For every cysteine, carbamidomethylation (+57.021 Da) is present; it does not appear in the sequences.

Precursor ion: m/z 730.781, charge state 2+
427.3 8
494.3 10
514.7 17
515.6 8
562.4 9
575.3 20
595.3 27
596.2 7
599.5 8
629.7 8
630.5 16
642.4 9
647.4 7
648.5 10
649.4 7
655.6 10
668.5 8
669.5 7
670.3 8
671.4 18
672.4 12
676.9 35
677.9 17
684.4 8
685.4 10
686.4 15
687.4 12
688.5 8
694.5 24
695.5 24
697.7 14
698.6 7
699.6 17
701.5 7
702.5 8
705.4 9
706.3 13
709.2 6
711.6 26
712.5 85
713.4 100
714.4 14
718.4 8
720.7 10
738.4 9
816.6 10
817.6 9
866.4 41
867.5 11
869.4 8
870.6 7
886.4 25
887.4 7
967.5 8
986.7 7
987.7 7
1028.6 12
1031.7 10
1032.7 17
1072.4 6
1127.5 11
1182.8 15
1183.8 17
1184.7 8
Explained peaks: [(494.3, "y4"), (595.3, "y5 +T"), (886.4, "y7 +YQ"), (1072.4, "y8 +W"), (575.3, "b5"), (738.4, "b6 +Y"), (866.4, "b7 +Q"), (967.5, "b8 +T"), (1127.5, "b9 +C"), (706.3, "y6-17"), (869.4, "y7-17"), (596.2, "y5 13C"), (867.5, "b7 13C"), (887.4, "y7 13C")]
Ranked matches:
1) AGMEWYQTCSNN | confident, 99%
Theoretical neutral mass: 1459.5496 Da
Intensity explained: 21%
Bond coverage: 6 of 11
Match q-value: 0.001
Precursor neutral mass: 1459.547 Da
Cleavage: one end was not made by the enzyme
Order not shown by the fragments: A1-E4, S10-N12

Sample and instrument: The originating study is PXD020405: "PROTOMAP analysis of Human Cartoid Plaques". organism=Homo sapiens. Sample conditions: material: carotid atherosclerotic plaque tissue; clinical group: carotid atherosclerosis; method: SDS-PAGE in-gel tryptic digest, label-free LC-MS/MS; fraction: gel band 21. The proteins had been digested by trypsin. Fragmentation | CID. Fragment masses are of low resolution, good to about 0.5 m/z.